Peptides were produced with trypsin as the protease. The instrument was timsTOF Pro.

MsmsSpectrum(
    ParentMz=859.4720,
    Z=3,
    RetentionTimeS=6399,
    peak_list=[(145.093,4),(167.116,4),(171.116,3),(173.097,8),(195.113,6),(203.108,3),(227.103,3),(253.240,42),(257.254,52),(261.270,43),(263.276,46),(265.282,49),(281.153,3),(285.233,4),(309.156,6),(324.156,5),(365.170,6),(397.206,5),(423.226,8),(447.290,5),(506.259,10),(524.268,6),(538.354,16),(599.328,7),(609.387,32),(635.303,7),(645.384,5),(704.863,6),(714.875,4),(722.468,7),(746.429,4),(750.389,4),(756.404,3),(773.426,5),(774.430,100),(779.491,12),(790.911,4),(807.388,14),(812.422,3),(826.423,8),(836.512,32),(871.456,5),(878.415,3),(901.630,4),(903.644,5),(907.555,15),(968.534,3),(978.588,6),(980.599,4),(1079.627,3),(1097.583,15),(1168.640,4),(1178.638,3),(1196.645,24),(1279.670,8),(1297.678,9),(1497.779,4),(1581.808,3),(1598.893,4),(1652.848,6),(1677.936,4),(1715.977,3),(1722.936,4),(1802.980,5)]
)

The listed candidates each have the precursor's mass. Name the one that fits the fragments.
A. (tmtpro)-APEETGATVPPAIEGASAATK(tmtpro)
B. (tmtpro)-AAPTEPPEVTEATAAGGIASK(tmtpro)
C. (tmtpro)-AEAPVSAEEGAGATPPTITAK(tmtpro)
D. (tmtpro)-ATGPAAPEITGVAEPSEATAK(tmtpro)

Result: B, (tmtpro)-AAPTEPPEVTEATAAGGIASK(tmtpro). For the b and y ions, the match counts are 0 for A, 17 for B, 0 for C and 0 for D.

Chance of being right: 0.99
Ions assigned: 774.43 -> b5+ | 609.39 -> y3+ | 836.51 -> y6+ | 1196.65 -> b9+ | 538.35 -> y2+ | 907.56 -> y7+ | 1097.58 -> b8+ | 779.49 -> y5+ | 1297.68 -> b10+ | 1279.67 -> b10-H2O+ | 423.23 -> PPEV internal | 722.47 -> y4+ | 195.11 -> PP internal | 978.59 -> y8+ | 524.27 -> PPEVT internal | 324.16 -> EPP internal | 1802.98 -> y16+ | 645.38 -> b4+ | 447.29 -> b2+ | 167.12 -> PP-CO internal | 1497.78 -> b12+ | 1178.64 -> b9-H2O+ | 227.10 -> EP internal | 968.53 -> b7+ | 1079.63 -> y9+